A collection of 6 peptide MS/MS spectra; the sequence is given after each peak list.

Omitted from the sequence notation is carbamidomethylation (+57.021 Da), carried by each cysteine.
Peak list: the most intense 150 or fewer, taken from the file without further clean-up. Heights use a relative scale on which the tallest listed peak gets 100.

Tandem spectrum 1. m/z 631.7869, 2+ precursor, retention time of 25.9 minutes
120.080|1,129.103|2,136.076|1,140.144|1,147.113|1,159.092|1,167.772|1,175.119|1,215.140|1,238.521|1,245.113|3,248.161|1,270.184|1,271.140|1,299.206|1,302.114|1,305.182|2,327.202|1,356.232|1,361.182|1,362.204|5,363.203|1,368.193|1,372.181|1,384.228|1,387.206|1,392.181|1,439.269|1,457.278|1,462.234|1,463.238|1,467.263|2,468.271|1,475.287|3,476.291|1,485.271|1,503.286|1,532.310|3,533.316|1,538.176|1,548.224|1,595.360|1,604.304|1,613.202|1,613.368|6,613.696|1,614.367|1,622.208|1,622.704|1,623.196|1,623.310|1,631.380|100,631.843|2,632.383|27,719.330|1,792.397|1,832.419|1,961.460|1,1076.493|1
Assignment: WDELDAETQR (90%)
Molecular formula: C53H79N15O21
Precursor neutral mass: 1261.559 Da
Ions assigned:
mz,ion
175.119,y1
1076.493,y9
719.330,y6
832.419,y7
159.092,W immonium
604.304,y5
961.460,y8
302.114,b2

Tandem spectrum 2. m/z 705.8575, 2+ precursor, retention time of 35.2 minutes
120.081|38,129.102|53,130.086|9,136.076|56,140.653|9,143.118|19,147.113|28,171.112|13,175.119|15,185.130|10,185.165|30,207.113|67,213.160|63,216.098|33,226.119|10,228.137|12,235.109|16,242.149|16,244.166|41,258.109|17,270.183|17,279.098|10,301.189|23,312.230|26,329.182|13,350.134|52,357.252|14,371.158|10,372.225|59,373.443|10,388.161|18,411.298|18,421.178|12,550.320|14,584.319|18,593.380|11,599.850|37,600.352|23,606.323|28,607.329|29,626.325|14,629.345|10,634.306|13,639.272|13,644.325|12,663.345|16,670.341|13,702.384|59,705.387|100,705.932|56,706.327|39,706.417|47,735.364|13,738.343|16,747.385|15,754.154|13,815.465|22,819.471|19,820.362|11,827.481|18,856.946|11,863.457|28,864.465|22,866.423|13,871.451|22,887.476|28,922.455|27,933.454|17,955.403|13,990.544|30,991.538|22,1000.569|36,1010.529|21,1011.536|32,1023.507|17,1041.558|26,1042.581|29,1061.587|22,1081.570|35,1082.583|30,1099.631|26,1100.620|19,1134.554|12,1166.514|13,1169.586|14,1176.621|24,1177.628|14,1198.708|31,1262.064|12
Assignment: AYDAYSFHVLPK (99%)
Molecular formula: C68H95N15O18
Precursor neutral mass: 1409.700 Da
Ions assigned:
mz,ion
207.113,a2
136.076,Y immonium
129.102,y1-H2O
350.134,b3
244.166,y2
120.081,F immonium
990.544,y8
147.113,y1
1176.621,y10
1061.587,y9
827.481,y7
235.109,b2
357.252,y3
1177.628,y10 isotope
670.341,y11^2+
955.403,b8
421.178,b4
593.380,y5
130.086,y1-NH3

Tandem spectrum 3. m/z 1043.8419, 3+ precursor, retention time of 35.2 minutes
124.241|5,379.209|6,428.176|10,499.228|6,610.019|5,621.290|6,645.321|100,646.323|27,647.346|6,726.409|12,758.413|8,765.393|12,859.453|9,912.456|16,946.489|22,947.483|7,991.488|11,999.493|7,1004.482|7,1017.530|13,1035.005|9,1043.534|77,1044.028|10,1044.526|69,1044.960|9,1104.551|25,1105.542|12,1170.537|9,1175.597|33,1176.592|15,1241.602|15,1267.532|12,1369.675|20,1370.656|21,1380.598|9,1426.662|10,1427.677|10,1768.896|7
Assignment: HQITGDLFSGNAQGPSSASVASASTIPNTDAK (90%)
Molecular formula: C131H209N39O50
Precursor neutral mass: 3128.504 Da
Ions assigned:
mz,ion
645.321,y6
1175.597,y12
646.323,y6 isotope
1104.551,y11
946.489,y9
1369.675,b13
912.456,b8
1176.592,y12 isotope
1241.602,b12
1017.530,y10
765.393,b7
1427.677,b14 isotope
428.176,int PNTD
1426.662,b14
859.453,y8
1170.537,b11
758.413,y7
999.493,b9
1004.482,b21-H2O^2+
621.290,b12^2+
379.209,b3

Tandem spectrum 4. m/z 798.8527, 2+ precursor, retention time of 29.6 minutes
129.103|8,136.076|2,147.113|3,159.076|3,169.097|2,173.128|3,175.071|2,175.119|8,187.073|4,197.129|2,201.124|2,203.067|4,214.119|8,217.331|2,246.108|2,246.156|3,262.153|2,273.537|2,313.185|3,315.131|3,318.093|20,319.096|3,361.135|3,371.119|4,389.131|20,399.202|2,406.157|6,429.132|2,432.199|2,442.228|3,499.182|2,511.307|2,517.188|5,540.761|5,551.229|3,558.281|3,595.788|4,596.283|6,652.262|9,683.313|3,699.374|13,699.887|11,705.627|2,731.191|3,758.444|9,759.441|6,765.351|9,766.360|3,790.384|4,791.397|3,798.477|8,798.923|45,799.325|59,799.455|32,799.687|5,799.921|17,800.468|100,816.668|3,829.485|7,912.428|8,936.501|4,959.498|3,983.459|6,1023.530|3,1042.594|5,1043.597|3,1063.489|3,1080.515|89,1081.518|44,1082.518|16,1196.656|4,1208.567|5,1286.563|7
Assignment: SDDAQPAFLTCTDR (99%)
Molecular formula: C65H101N19O26S
Precursor neutral mass: 1595.691 Da
Ions assigned:
mz,ion
1080.515,y9
1081.518,y9 isotope
318.093,b3
389.131,b4
1082.518,y9 2nd isotope
652.262,y5
765.351,y6
175.119,y1
912.428,y7
983.459,y8
596.283,y10-NH3^2+
517.188,b5
1208.567,y10
540.761,y9^2+
203.067,b2
371.119,b4-H2O
595.788,y10-H2O^2+
187.073,int DA
159.076,int DA-CO
766.360,y6 isotope
319.096,b3 isotope
1063.489,y9-NH3
551.229,y4
361.135,a4
315.131,int DAQ
175.071,a2
499.182,b5-H2O
169.097,int PA

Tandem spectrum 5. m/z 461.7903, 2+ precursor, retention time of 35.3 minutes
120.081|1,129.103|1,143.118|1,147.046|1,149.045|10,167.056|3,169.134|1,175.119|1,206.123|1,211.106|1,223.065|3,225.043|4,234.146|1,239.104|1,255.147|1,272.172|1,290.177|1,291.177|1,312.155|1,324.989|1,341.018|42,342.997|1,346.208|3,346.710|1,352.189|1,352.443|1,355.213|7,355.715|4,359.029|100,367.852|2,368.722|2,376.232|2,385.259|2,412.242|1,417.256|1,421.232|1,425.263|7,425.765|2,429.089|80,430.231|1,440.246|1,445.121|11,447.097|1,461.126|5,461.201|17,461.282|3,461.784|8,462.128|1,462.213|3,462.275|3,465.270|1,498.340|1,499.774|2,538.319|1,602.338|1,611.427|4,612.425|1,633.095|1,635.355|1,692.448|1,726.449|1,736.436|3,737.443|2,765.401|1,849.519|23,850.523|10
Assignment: (pyro)-QISLLLPR (90%)
Molecular formula: C43H75N11O11
Precursor neutral mass: 921.566 Da
Ions assigned:
mz,ion
611.427,y5
385.259,y3
272.172,y2
175.119,y1
312.155,b3
498.340,y4
255.147,y2-NH3
612.425,y5 isotope
538.319,b5

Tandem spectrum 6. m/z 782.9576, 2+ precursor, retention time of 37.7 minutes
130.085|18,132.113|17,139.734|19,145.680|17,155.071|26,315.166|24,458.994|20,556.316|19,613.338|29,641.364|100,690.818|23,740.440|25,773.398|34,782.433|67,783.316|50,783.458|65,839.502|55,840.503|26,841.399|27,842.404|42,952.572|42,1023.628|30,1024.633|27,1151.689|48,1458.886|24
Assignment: VASGVQAIVVPGSGPVK (90%)
Molecular formula: C70H121N19O21
Precursor neutral mass: 1563.901 Da
Ions assigned:
mz,ion
641.364,y7
839.502,y9
1151.689,y12
952.572,y10
1023.628,y11
613.338,b7
1024.633,y11 isotope
840.503,y9 isotope
740.440,y8
315.166,b4
130.085,y1-NH3

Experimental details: Digestion was done with trypsin. The spectra come from LTQ Orbitrap Elite, and fragmentation was by HCD.